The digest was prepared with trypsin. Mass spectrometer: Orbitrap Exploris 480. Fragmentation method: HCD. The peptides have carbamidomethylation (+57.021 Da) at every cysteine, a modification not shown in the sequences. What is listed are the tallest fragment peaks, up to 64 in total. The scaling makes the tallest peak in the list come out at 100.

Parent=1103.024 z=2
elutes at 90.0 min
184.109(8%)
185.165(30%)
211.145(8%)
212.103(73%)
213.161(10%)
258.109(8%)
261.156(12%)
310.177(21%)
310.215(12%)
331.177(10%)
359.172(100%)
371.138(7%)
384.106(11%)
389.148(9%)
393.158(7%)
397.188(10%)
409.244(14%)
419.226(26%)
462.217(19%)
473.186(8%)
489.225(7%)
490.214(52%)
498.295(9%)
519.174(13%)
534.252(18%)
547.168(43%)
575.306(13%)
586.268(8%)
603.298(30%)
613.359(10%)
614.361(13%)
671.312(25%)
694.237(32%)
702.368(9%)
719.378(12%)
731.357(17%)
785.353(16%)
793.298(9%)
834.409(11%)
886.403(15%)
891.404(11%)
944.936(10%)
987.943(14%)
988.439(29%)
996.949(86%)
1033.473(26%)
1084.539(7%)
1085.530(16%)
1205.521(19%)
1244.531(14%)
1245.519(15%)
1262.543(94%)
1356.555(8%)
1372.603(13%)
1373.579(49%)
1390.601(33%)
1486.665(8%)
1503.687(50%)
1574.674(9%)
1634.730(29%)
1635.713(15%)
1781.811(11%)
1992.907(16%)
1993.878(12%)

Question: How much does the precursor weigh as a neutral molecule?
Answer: M = (m/z − 1.00728) × 2 = 2204.033 Da.

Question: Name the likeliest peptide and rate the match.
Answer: VIPNFMLQGGDFTNHN(deam)GTGGK 0.99

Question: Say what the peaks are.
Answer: 261.16 y3, 419.23 y5, 534.25 y6, 671.31 y7, 785.35 y8, 886.40 y9, 1033.47 y10, 1205.52 y12, 1262.54 y13, 1390.60 y14, 1503.69 y15, 1634.73 y16, 1781.81 y17, 891.40 y17++, 1992.91 y19, 996.95 y19++, 213.16 b2, 310.22 b3, 702.37 b6, 1244.53 y13-H2O, 1245.52 y13-NH3, 1372.60 y14-H2O, 1373.58 y14-NH3, 1486.67 y15-NH3, 987.94 y19-H2O++, 988.44 y19-NH3++, 185.17 a2, 184.11 internal PN-CO, 211.15 internal IP, 212.10 internal PN, 359.17 internal PNF, 393.16 internal NFM, 490.21 internal PNFM, 603.30 internal PNFML, 731.36 internal PNFMLQ

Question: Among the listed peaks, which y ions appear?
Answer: y3, y5, y6, y7, y8, y9, y10, y12, y13, y14, y15, y16, y17 and y19.

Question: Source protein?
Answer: Peptidyl-prolyl cis-trans isomerase (692737, Q56C53), residues 56 to 76; it is shared, with other genes numbering 1.

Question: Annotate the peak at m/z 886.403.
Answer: You are looking at y9 at m/z 886.403, which corresponds to the last 9 residues (TNHNGTGGK), charge 1+.

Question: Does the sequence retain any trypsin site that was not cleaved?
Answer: The peptide contains none.